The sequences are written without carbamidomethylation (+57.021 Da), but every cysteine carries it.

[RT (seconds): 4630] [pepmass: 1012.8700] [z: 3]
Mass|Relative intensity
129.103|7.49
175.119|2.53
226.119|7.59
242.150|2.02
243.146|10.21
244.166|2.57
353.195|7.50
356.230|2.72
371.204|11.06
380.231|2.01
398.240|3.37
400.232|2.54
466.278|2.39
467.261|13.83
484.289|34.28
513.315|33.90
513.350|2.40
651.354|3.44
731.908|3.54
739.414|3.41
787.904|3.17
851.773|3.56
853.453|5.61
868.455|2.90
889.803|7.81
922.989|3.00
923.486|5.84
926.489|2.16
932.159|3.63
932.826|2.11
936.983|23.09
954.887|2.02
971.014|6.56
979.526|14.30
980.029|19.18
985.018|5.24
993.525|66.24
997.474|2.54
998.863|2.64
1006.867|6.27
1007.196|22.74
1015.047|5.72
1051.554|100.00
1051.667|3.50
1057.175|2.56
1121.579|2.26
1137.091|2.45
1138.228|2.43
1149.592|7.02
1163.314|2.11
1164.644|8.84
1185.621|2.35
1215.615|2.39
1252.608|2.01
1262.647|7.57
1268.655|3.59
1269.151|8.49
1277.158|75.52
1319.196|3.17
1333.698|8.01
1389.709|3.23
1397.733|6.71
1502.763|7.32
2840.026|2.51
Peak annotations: 175.12 [y1]; 226.12 [b2-17]; 242.15 [int. QL]; 243.15 [b2]; 353.20 [b3-18]; 356.23 [int. KNL]; 371.20 [b3]; 400.23 [y3]; 466.28 [b4-18]; 467.26 [b4-17]; 484.29 [b4]; 513.32 [y4]; 651.35 [y11^2]; 731.91 [b14^2]; 739.41 [b7]; 787.90 [y14^2]; 853.45 [y7]; 868.46 [b17^2]; 932.16 [y26^3]; 936.98 [b18^2]; 985.02 [b19-17^2]; 993.53 [b19^2]; 1006.87 [parent-18^3]; 1007.20 [parent-17^3]; 1015.05 [y18^2]; 1051.55 [y9]; 1149.59 [y21^2]; 1164.64 [y10]; 1262.65 [b24^2]; 1268.66 [y24-17^2]; 1269.15 [y24-17^2 13C]; 1277.16 [y24^2]; 1319.20 [b25^2]; 1333.70 [y25^2]; 1397.73 [y26^2]
Best candidate: NKQLPSAGPDKNLVTGDHIPTPQDLPQR [probable, 90%]
Formula: C131H214N40O43; Precursor error: +3.1 ppm; Explained intensity: 80%; Bond coverage: 13 of 27; Source protein: Alpha-endosulfine (ENSA, O43768); Residues: 79-106; Organism: Homo sapiens; Precursor neutral mass: 3035.588 Da; Order not fixed by the main ion series: N1-K2, P5-A7, G8-D10, K11-V14, T15-D17, P20-T21, P22-D24, P26-Q27

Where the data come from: The sample is from Homo sapiens. Peptides were produced with trypsin as the protease. Precursors were fragmented using HCD.